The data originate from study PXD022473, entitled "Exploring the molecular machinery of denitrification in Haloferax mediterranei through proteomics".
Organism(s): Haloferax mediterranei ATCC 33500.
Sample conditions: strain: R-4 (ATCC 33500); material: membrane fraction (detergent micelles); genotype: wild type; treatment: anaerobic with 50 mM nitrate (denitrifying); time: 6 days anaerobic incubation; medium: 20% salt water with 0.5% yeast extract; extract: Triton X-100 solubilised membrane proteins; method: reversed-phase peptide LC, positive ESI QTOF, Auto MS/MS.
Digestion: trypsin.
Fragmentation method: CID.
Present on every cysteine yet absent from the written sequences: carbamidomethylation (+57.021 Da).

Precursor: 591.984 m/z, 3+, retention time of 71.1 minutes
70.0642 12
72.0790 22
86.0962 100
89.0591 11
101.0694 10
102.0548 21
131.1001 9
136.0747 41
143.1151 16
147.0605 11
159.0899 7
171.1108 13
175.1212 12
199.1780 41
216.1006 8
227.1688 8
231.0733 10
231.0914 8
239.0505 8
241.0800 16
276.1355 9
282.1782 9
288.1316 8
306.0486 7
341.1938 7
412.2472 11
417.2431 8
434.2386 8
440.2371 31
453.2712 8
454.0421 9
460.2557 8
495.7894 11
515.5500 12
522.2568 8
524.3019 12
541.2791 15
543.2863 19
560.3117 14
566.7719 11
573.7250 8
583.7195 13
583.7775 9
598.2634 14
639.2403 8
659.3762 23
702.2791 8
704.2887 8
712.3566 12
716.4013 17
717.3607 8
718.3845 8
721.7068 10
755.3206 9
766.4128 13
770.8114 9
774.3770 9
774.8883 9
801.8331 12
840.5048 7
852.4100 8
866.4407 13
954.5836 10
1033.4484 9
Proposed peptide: IIAPLEEEYGVDK(carb)VR
Confidence: weak, 40%
Precursor neutral mass: 1772.930 Da
Peak labels: {"y1": 175.12, "y4": 560.31, "y5": 659.38, "y6": 716.40, "y7(2+)": 440.24, "y13(2+)": 774.38, "y4-17": 543.29, "a2": 199.18, "internal IAP": 282.18, "P immonium": 70.06, "V immonium": 72.08, "L/I immonium": 86.10, "E immonium": 102.05, "Y immonium": 136.07}